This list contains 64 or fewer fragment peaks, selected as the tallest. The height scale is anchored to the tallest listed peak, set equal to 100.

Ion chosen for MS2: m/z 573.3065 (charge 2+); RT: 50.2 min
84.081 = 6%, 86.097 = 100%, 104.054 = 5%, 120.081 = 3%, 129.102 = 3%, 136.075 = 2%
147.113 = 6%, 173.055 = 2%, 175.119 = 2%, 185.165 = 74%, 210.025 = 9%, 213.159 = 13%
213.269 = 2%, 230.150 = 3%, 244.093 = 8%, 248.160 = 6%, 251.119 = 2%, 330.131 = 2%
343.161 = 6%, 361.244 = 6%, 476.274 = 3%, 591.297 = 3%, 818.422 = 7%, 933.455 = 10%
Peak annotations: {"147.113": "y1 +K", "248.160": "y2 +T", "361.244": "y3 +L", "476.274": "y4 +D", "591.297": "y5 +D", "818.422": "y8 +GAV", "933.455": "y9 +D", "213.159": "b2 +VI", "129.102": "y1-H2O", "230.150": "y2-H2O", "185.165": "a2", "173.055": "internal DG", "244.093": "internal DGA", "330.131": "internal VDD", "343.161": "internal DGAV", "84.081": "immonium K-NH3", "86.097": "immonium L/I"}
ID: VIDGAVDDLTK
Est. probability: 0.99
Mods: none
Molecular formula: C49H84N12O19
Precursor error: +0.8 ppm
Backbone bonds with an ion: 7 of 10
Source protein: Large ribosomal subunit protein uL5 (rplE, A0A147F4W7)
Measured neutral mass: 1144.598 Da
Stretches of unproven order: V1-I2, G4-V6

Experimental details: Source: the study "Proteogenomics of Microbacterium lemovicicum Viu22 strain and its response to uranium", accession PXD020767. Sample organism: Microbacterium sp. LEw-1055. Sample conditions: strain: Viu22. Digestion protease: trypsin. The experiment used Q Exactive HF as its mass spectrometer.